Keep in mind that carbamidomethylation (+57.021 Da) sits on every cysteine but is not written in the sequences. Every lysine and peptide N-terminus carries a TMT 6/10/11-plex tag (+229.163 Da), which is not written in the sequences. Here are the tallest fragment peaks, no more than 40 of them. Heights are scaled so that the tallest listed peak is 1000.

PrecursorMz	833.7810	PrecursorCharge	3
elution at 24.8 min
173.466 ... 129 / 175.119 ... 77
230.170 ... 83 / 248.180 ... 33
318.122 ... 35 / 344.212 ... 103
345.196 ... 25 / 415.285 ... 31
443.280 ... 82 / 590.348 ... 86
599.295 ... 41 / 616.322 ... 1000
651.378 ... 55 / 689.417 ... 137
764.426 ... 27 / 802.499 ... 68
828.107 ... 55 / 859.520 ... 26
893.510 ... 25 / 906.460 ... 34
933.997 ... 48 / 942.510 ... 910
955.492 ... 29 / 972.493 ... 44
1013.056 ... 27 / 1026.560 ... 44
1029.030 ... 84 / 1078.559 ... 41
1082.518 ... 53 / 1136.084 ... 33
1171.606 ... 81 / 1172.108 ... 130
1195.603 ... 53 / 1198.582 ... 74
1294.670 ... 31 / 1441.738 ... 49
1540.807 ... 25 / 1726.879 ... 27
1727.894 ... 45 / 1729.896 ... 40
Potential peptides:
1. NVFVIGATNRPEQLDPALCR, probability 99%
Mass error: -2.2 ppm | Explained intensity: 79% | From protein: Putative cell division control protein (CTHT_0027280, G0S6Y2) | Position in protein: 633-652 | Neutral mass: 2498.321 Da | Order taken from the database: A7-R10, P11-E12, Q13-D15, P16-A17, L18-C19
Assignments: 175.119 (y1), 616.322 (y5), 972.493 (y8), 1198.582 (y10), 955.492 (y17++), 1029.030 (y18++), 1078.559 (y19++), 344.212 (b1), 443.280 (b2), 590.348 (b3), 689.417 (b4), 802.499 (b5), 859.520 (b6), 651.378 (b10++), 764.426 (b12++), 942.510 (b15++), 1026.560 (b17++), 318.122 (y2-NH3), 599.295 (y5-NH3), 933.997 (b15-NH3++), 415.285 (a2), 828.107 (precursor-NH3+++), 230.170 (cleaved tag)

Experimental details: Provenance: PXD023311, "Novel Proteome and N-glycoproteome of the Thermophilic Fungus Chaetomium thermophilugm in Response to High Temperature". Sample origin: Thermochaetoides thermophila. Sample details: strain: CGMCC 3.17990; material: mycelium; medium: CCM medium; time: 3 days growth; temperature: 30, 50 and 55 °C mixed in one TMT set; fraction: 17. Enzymatic digestion was performed using trypsin. Measured on Q Exactive Plus (HCD).